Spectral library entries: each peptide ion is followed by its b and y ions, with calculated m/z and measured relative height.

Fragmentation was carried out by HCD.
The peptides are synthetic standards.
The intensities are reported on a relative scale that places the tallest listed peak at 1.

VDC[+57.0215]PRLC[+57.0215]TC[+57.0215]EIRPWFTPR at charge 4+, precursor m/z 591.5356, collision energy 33
175.1190;0.079 <y1>
215.1026;0.101 <b2>
272.1717;0.028 <y2>
375.1333;0.029 <b3>
402.2136;0.022 <y6++>
480.2641;0.015 <y7++>
536.8062;0.206 <y8++>
601.3275;0.060 <y9++>
631.3188;0.024 <y14+++>
663.6697;0.513 <y15+++>
681.3428;0.090 <y10++>
706.3671;0.024 <y5>
717.0132;0.918 <y16+++>
731.8666;0.074 <y11++>
755.3556;1.000 <y17+++>
803.4199;0.097 <y6>
811.8820;0.023 <y12++>
868.4240;0.022 <y13++>

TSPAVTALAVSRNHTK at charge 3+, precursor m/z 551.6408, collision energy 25
147.1128;0.054 <y1>
189.0870;0.191 <b2>
357.1768;0.010 <b4>
548.8147;0.014 <y10++>
599.3386;0.093 <y11++>
648.8727;0.187 <y12++>
684.3913;0.098 <y13++>
732.9177;1.000 <y14++>
742.3954;0.043 <y6>
776.4337;0.023 <y15++>

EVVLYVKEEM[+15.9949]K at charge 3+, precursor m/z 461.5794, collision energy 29
147.1128;0.105 <y1>
229.1183;0.083 <b2>
294.1482;0.143 <y2>
340.6678;0.112 <y5++>
390.2020;0.215 <y6++>
423.1908;0.030 <y3>
471.7337;1.000 <y7++>
528.2757;0.940 <y8++>
552.2334;0.203 <y4>
577.8099;0.395 <y9++>
680.3284;0.432 <y5>
779.3968;0.369 <y6>
942.4601;0.276 <y7>

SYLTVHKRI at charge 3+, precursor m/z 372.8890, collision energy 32
132.1019;0.107 <y1>
251.1026;0.083 <b2>
277.1821;0.697 <y4++>
288.2030;0.121 <y2>
326.7163;0.208 <y5++>
364.1867;0.024 <b3>
377.2401;0.720 <y6++>
416.2980;0.477 <y3>
433.7822;0.391 <y7++>
515.3138;0.032 <y8++>
553.3569;1.000 <y4>
652.4253;0.609 <y5>
753.4730;0.543 <y6>
866.5571;0.044 <y7>

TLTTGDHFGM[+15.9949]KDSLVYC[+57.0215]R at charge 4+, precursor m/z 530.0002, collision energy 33
175.1190;0.531 <y1>
215.1390;0.358 <b2>
335.1496;1.000 <y2>
437.2087;0.049 <b8++>
498.2129;0.457 <y3>
520.7633;0.064 <y8++>
597.2814;0.378 <y4>
603.2846;0.060 <b11++>
634.9540;0.160 <y16+++>
710.3654;0.176 <y5>
764.8554;0.058 <y12++>
797.3975;0.281 <y6>
850.8796;0.149 <y14++>
901.4034;0.099 <y15++>
912.4244;0.153 <y7>

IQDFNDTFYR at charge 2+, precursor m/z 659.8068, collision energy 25
175.1190;0.047 <y1>
242.1499;0.416 <b2>
338.1823;0.060 <y2>
357.1768;0.158 <b3>
408.1878;0.005 <y6++>
481.7220;0.008 <y7++>
485.2507;0.057 <y3>
504.2453;0.016 <b4>
539.2354;0.003 <y8++>
586.2984;0.111 <y4>
603.2647;0.155 <y9++>
618.2882;0.008 <b5>
701.3253;0.090 <y5>
733.3151;0.011 <b6>
815.3682;0.172 <y6>
834.3629;0.004 <b7>
962.4366;0.210 <y7>
981.4312;0.004 <b8>
1077.4636;1.000 <y8>
1144.4945;0.002 <b9>
1205.5222;0.066 <y9>

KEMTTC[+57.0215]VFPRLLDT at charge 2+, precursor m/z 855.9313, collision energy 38
120.0655;0.451 <y1>
258.1448;0.544 <b2>
389.1853;0.296 <b3>
714.4145;0.856 <y6>
861.4828;0.882 <y7>
960.5513;0.384 <y8>
1120.5819;1.000 <y9>
1221.6296;0.713 <y10>
1322.6772;0.290 <y11>
1453.7178;0.384 <y12>

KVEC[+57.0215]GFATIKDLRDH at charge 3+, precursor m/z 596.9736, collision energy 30
156.0768;1.000 <y1>
228.1707;0.101 <b2>
271.1037;0.036 <y2>
328.1616;0.138 <y5++>
357.2133;0.112 <b3>
392.2090;0.151 <y6++>
427.2048;0.075 <y3>
447.2129;0.061 <b8++>
448.7511;0.049 <y7++>
499.2749;0.083 <y8++>
534.7935;0.035 <y9++>
540.2889;0.523 <y4>
574.2654;0.056 <b5>
608.3276;0.061 <y10++>
625.3159;0.147 <b11++>
636.8384;0.164 <y11++>
655.3158;0.567 <y5>
716.8537;0.349 <y12++>
721.3338;0.112 <b6>
781.3750;0.910 <y13++>
783.4108;0.520 <y6>
792.3709;0.159 <b7>
817.4219;0.182 <b14++>
830.9092;0.832 <y14++>
893.4186;0.240 <b8>
896.4948;0.151 <y7>
997.5425;0.120 <y8>
1006.5026;0.107 <b9>
1068.5796;0.107 <y9>

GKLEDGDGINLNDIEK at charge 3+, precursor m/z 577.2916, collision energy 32
147.1128;0.137 <y1>
186.1237;0.155 <b2>
276.1554;0.170 <y2>
299.2078;0.064 <b3>
358.1665;0.051 <b7++>
366.2003;0.038 <y6++>
386.6772;0.015 <b8++>
389.2395;0.132 <y3>
423.2218;0.024 <y7++>
428.2504;0.120 <b4>
504.2664;0.181 <y4>
543.2773;0.114 <b5>
556.7828;0.016 <b11++>
600.2988;0.112 <b6>
618.3093;0.604 <y5>
671.3177;0.012 <b13++>
715.3257;0.149 <b7>
716.3336;0.036 <y13++>
731.3934;0.427 <y6>
772.3472;0.665 <b8>
845.4363;1.000 <y7>
885.4312;0.184 <b9>
999.4742;0.115 <b10>
1015.5419;0.014 <y9>
1112.5582;0.010 <b11>

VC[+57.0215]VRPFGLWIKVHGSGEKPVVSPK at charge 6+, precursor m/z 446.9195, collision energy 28
147.1128;0.174 <y1>
244.1656;0.358 <y2>
258.1416;0.059 <b4++>
260.1064;0.250 <b2>
313.6972;0.677 <y6++>
331.1976;0.265 <y3>
343.1976;0.045 <y10+++>
359.1747;0.104 <b3>
377.7447;0.059 <y7++>
407.8911;0.076 <y12+++>
408.7129;0.070 <b7++>
430.2660;0.373 <y4>
440.9138;0.140 <y13+++>
465.2549;0.092 <b8++>
470.7767;0.166 <y9++>
483.6122;0.299 <y14+++>
514.2928;0.097 <y10++>
521.3069;0.514 <y15+++>
542.8035;0.208 <y11++>
583.3333;1.000 <y16+++>
611.3329;0.283 <y12++>
612.3286;0.060 <b5>
621.0280;0.077 <y17+++>
626.3872;0.549 <y6>
640.0352;0.194 <y18+++>
660.8671;0.203 <y13++>
724.9146;0.250 <y14++>
781.4567;0.082 <y15++>
816.4185;0.057 <b7>
929.5026;0.054 <b8>

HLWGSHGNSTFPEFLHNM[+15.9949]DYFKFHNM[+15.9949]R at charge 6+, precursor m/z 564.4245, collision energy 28
175.1190;0.027 <y1>
251.1503;0.171 <b2>
287.1317;0.025 <y4++>
332.5009;0.012 <y7+++>
359.6746;0.024 <b6++>
359.8335;0.015 <b10+++>
360.6660;0.049 <y5++>
388.1854;0.043 <b7++>
424.7134;0.032 <y6++>
436.1973;0.050 <y3>
437.2296;0.023 <b3>
445.2068;0.287 <b8++>
474.2094;0.011 <y10+++>
488.7228;0.206 <b9++>
498.2476;0.026 <y7++>
512.2237;0.022 <y11+++>
539.2466;0.300 <b10++>
557.9100;0.075 <y12+++>
573.2562;0.059 <y4>
579.7793;0.060 <y8++>
581.2831;0.022 <b5>
595.6047;0.045 <y13+++>
612.7809;0.120 <b11++>
637.2928;0.015 <y9++>
644.6275;0.161 <y14+++>
687.6417;0.098 <y15+++>
710.8105;0.024 <y10++>
719.9926;0.783 <y16+++>
720.3246;1.000 <y5>
725.8286;0.024 <b13++>
767.8319;0.050 <y11++>
769.0154;0.023 <y17+++>
836.3614;0.051 <y12++>
848.4196;0.020 <y6>
892.9034;0.018 <y13++>
966.4376;0.026 <y14++>